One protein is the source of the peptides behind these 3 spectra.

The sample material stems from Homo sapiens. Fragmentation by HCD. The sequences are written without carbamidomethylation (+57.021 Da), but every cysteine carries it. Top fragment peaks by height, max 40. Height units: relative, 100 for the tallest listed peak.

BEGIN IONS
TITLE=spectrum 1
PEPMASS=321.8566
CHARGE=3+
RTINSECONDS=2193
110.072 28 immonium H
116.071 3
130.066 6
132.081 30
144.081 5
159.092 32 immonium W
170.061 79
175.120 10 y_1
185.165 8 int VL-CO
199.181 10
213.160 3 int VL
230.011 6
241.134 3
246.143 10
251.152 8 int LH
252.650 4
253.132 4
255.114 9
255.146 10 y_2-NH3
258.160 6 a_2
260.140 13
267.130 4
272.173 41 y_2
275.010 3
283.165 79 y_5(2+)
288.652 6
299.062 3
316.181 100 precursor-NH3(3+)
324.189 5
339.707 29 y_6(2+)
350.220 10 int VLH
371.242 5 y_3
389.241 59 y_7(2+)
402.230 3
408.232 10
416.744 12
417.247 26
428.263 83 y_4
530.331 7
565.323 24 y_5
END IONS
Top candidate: WVLHGVPR (99%)

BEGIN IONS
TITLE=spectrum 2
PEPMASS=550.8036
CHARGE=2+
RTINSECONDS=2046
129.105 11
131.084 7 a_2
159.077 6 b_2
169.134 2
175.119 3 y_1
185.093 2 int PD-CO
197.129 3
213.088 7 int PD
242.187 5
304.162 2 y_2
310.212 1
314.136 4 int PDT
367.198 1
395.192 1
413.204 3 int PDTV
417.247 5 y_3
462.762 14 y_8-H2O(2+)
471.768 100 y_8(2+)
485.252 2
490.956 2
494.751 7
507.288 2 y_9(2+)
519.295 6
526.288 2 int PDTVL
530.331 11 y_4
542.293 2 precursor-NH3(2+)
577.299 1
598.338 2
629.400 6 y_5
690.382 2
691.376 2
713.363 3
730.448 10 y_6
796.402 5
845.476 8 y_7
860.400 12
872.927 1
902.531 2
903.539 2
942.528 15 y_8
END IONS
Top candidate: SAPDTVLIER (99%)

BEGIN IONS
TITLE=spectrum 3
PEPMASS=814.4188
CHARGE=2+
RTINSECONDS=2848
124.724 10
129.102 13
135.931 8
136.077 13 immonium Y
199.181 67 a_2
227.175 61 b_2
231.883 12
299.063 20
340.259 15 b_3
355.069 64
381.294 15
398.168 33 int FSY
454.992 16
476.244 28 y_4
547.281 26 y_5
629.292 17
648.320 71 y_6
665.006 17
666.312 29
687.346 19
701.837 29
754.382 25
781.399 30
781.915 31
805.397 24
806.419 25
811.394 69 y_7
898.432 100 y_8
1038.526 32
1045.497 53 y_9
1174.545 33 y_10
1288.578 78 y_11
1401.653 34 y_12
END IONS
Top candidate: LILNEFSYTATEAR (90%)

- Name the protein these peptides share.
  Adenylate kinase 8 (AK8, Q96MA6).

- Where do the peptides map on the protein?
  LILNEFSYTATEAR (91-104), SAPDTVLIER (165-174), WVLHGVPR (350-357).

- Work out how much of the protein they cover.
  Coverage by residue: 32 of 479 (7%).